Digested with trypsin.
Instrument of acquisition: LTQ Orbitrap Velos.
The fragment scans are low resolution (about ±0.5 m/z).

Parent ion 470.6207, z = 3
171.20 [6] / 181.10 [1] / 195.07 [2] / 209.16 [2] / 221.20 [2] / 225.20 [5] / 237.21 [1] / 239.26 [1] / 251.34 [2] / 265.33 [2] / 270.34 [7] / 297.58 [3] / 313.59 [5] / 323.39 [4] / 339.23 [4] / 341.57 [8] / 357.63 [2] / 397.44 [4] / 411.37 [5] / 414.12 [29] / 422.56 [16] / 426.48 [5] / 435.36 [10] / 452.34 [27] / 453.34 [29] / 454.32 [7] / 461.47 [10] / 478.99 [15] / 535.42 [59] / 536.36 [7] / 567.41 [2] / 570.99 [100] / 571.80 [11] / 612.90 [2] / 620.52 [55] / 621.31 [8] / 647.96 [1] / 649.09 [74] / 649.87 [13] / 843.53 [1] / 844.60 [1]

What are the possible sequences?
IGVALLPNVETKR (confident, 99%)

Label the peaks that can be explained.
{"171.20": "b2+", "270.34": "b3+", "323.39": "b4-H2O+", "357.63": "y9+++", "414.12": "y11+++ or y7-NH3++", "422.56": "y7++", "426.48": "a5+", "478.99": "y8++", "535.42": "y9++", "570.99": "y10++", "620.52": "y11++", "649.09": "y12++", "843.53": "y7+"}

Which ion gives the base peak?
m/z 570.99 corresponds to y10++, i.e. the last 10 residues (ALLPNVETKR), charge 2+.

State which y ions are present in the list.
y7, y8, y9, y10, y11 and y12.

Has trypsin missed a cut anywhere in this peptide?
1, after K12.

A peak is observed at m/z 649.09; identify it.
You are looking at y12++ at m/z 649.09, which corresponds to the last 12 residues (GVALLPNVETKR), charge 2+.